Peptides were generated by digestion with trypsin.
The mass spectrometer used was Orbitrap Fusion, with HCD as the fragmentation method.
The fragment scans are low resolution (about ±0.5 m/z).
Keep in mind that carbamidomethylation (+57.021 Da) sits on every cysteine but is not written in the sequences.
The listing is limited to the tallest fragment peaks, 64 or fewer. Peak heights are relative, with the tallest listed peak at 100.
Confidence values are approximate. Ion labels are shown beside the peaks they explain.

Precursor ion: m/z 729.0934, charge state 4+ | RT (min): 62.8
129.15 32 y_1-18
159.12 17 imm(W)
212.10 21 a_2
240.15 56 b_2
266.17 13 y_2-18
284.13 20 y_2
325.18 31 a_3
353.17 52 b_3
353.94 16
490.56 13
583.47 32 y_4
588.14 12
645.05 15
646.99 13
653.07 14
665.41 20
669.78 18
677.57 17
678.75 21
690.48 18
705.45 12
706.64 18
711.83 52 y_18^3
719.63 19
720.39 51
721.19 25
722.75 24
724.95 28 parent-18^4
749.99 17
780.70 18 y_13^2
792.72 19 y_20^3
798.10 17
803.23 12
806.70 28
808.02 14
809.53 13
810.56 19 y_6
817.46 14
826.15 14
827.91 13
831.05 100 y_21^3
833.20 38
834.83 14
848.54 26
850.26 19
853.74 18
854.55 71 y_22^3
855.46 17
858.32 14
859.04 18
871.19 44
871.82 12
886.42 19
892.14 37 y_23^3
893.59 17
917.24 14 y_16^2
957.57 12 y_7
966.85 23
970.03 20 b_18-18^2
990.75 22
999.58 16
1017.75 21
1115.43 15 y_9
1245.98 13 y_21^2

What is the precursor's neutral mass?
Applying (m/z − 1.00728) × 4 yields 2912.344 Da.

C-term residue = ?
It is lysine (K).

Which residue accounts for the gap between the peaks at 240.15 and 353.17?
The spacing of 113.02 matches leucine or isoleucine (L/I), whose residue mass is 113.08.

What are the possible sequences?
[-17.0265]-QQLADELHYTGDKNDSASM[+15.9949]NIWLHK
How sure: firm, 98%

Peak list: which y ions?
y2, y4, y6, y7, y9, y13, y16, y18, y20, y21, y22 and y23.

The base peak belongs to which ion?
m/z 831.05: y_21^3, the last 21 residues (DELHYTGDKNDSASMNIWLHK), charge 3+.

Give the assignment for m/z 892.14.
The peak at m/z 892.14 belongs to y_23^3, i.e. the last 23 residues (LADELHYTGDKNDSASMNIWLHK), charge 3+.

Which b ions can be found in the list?
b2 and b3.